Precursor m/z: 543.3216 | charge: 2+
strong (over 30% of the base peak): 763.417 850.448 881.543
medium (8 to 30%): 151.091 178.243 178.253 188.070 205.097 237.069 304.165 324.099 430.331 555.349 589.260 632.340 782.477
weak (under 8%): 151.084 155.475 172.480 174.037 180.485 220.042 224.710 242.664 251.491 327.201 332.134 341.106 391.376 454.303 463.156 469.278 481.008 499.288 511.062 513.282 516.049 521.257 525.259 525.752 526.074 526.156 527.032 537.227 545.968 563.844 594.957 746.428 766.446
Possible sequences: {"VAAVLTQVVW": 0.90}
Calculated monoisotopic mass: 1084.6281 Da
Error: +0.5 ppm
Source protein: Sigma non-opioid intracellular receptor 1 (SIGMAR1, Q99720)
Location: 18-27
Organism: Homo sapiens
Order not shown by the fragments: V1-L5, Q7-V8
Explained peaks: 205.097: y1+, 304.165: y2+, 327.201: int QVV, 454.303: b5+, 513.282: y4-H2O+, 555.349: b6+, 632.340: y5+, 782.477: b8+, 881.543: b9+

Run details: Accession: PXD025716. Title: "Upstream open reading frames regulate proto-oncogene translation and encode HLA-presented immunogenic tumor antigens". The biological source of the sample is Homo sapiens. Experimental condition: material: CD34-enriched hematopoietic progenitor cells from mobilized blood; clinical group: benign (no hematological malignancy); extract: HLA class I peptides (W6/32 immunoaffinity); method: nano-LC-MS/MS, Orbitrap Fusion Lumos, CID, positive. Measurement was carried out with no protease digestion. Fragmentation: CID.